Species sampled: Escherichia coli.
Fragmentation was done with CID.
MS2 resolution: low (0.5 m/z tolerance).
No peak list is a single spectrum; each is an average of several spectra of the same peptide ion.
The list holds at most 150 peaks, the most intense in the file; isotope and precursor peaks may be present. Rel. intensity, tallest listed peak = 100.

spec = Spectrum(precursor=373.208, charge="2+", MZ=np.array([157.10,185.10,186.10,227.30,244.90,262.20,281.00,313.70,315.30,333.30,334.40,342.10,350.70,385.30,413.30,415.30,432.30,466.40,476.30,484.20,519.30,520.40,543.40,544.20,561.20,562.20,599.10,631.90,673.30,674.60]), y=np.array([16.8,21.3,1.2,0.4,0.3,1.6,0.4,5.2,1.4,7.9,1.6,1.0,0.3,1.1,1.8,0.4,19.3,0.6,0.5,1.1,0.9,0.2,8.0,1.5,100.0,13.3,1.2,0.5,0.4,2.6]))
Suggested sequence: ALEVADK
Estimated probability: 99%
Other candidates: nothing close
Elemental formula: C32H56N8O12; Theoretical neutral mass: 744.4018 Da; Intensity explained: 89%; Order not shown by the fragments: A5-K7
Peak identities: 333.30 = y3 | 432.30 = y4 | 561.20 = y5 | 674.60 = y6 | 185.10 = b2 | 543.40 = y5-H2O | 157.10 = a2 | 562.20 = y5+i